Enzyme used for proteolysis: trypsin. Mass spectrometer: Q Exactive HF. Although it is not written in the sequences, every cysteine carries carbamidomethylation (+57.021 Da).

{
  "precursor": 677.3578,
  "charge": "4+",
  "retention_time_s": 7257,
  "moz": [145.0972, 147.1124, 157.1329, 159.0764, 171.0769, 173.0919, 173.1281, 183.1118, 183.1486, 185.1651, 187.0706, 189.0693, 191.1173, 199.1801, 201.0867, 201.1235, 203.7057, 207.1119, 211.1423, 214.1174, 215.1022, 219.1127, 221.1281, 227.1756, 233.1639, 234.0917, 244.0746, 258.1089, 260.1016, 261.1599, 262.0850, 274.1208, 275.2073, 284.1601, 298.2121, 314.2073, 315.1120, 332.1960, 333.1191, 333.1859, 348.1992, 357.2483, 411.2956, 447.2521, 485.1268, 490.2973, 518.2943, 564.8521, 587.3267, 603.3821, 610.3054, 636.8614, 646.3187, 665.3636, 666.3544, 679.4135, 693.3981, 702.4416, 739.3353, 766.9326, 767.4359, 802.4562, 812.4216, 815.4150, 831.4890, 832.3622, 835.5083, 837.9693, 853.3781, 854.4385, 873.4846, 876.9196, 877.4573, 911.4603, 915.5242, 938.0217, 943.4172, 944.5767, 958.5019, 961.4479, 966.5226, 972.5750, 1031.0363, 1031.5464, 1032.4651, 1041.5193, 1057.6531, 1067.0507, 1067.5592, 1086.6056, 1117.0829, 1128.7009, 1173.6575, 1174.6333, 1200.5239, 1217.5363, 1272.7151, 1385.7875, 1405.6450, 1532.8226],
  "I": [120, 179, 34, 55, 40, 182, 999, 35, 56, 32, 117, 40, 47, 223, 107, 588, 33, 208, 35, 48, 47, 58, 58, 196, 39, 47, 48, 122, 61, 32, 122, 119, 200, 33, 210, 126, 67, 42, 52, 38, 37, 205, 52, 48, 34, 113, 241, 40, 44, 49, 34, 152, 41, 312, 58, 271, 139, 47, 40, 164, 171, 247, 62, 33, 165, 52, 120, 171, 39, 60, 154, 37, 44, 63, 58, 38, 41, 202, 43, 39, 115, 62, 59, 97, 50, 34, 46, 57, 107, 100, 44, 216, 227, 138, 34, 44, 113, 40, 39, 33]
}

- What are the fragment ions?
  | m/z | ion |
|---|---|
| 147.1124 | y1+ |
| 357.2483 | y3+ |
| 679.4135 | y6+ |
| 835.5083 | y7+ |
| 972.5750 | y8+ |
| 1086.6056 | y9+ |
| 1173.6575 | y10+ |
| 587.3267 | y10++ |
| 1272.7151 | y11+ |
| 636.8614 | y11++ |
| 1385.7875 | y12+ |
| 693.3981 | y12++ |
| 766.9326 | y13++ |
| 802.4562 | y14++ |
| 837.9693 | y15++ |
| 873.4846 | y16++ |
| 938.0217 | y17++ |
| 966.5226 | y18++ |
| 1031.0363 | y19++ |
| 1117.0829 | y21++ |
| 201.1235 | b2+ |
| 314.2073 | b3+ |
| 646.3187 | b6+ |
| 961.4479 | b9+ |
| 1032.4651 | b10+ |
| 183.1118 | b2-H2O+ |
| 943.4172 | b9-H2O+ |
| 173.1281 | a2+ |
| 145.0972 | int(TA-CO) |
| 159.0764 | int(EG-CO) |
| 173.0919 | int(TA) |
| 183.1486 | int(PL-CO) |
| 187.0706 | int(EG) |
| 191.1173 | int(AF-CO) |
| 199.1801 | int(LL-CO) |
| 201.0867 | int(AE) |
| 211.1423 | int(PL) |
| 214.1174 | int(AAA) |
| 219.1127 | int(AF) |
| 227.1756 | int(LL) |
| 233.1639 | int(FL-CO) |
| 234.0917 | int(CT-CO) |
| 244.0746 | int(CT-H2O) |
| 258.1089 | int(AEG) |
| 261.1599 | int(FL) |
| 262.0850 | int(CT) |
| 274.1208 | int(LC) |
| 315.1120 | int(CTA-H2O) |
| 332.1960 | int(AFL) |
| 333.1191 | int(CTA) |
| 767.4359 | y13++ 13C |
| 1031.5464 | y19++ 13C |

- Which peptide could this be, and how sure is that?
  SLLCTAEGEAAAFLVSNHRPPQPLK
Assignment confidence: very high, 99%